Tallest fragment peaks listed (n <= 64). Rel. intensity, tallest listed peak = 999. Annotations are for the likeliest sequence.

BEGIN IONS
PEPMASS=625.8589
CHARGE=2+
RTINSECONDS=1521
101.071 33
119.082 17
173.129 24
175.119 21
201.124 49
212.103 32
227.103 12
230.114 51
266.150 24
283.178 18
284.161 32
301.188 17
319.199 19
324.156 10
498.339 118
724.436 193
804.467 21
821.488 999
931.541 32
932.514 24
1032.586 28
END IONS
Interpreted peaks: immonium Q at 101.071; a2 at 173.129; y1 at 175.119; b2 at 201.124; internal-TQ-H2O at 212.103; internal-PE at 227.103; internal-TQ at 230.114; b3-H2O at 284.161; internal-PPE at 324.156; y4 at 498.339; y6 at 724.436; y7-NH3 at 804.467; y7 at 821.488; y8-H2O at 931.541; y8-NH3 at 932.514; y9-H2O at 1032.586
Top candidate: LSTQPPEPLLR
Confidence: fairly confident
Mods: none
Mass error: +0.2 ppm
Share of listed intensity explained: 95%
Protein match: Uncharacterized protein (ACA1_350360, L8HMK1)
Location: 92-102
Order taken from the database: L1-S2, T3-Q4, P6-E7, P8-L10

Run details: The sample under study is from Acanthamoeba castellanii str. Neff. Experimental condition: strain: Neff; material: purified mature cyst walls. Digestion: trypsin.